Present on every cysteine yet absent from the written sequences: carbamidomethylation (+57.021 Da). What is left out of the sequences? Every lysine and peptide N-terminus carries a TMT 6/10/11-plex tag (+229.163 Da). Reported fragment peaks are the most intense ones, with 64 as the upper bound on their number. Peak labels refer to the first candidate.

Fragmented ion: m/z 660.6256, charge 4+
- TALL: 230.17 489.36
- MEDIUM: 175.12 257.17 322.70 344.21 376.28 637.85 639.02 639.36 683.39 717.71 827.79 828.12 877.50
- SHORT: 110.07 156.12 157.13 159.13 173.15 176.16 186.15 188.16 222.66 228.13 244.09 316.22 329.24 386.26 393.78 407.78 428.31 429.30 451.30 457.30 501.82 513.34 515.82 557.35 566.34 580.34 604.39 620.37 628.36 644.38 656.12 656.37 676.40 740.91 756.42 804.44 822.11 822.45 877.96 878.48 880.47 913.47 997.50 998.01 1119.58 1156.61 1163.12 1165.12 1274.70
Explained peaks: y1 +K 376.28 | y2 +L 489.36 | y3 +D 604.39 | y8^2 683.39 | y9^2 +D 740.91 | y12^2 +SEE 913.47 | b1 +N 344.21 | b2 +L 457.30 | b3^2 +K 407.78 | b4^2 +S 451.30 | b5^2 +E 515.82 | b6^2 +E 580.34 | b7 +D 1274.70 | b7^2 637.85 | b13^3 717.71 | a1 316.22 | a2 429.30 | p-H2O^4 656.12 | p-NH3^4 656.37 | whole tag 230.17
Best candidate: NLKSEEDMKGSEDLK [secure]
Modified residues: only the fixed ones; Elemental formula: C102[13C]16H199N23[15N]4O37S; Error: +2.8 ppm; Protein's organism: Mus musculus; Residues the ladder does not order: M8-E12

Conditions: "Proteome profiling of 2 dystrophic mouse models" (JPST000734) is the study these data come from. Material from Mus musculus was analysed. Sample details: strain: C57BL/6 background; material: tibialis anterior muscle; health: mixed: healthy and Duchenne muscular dystrophy models; time: 80 weeks of age; multiplexed genotypes: wild type, mdx, mdx52 (3 mice each); fraction: IEF fraction 56. Proteolysis: trypsin. Acquired on Q Exactive with HCD.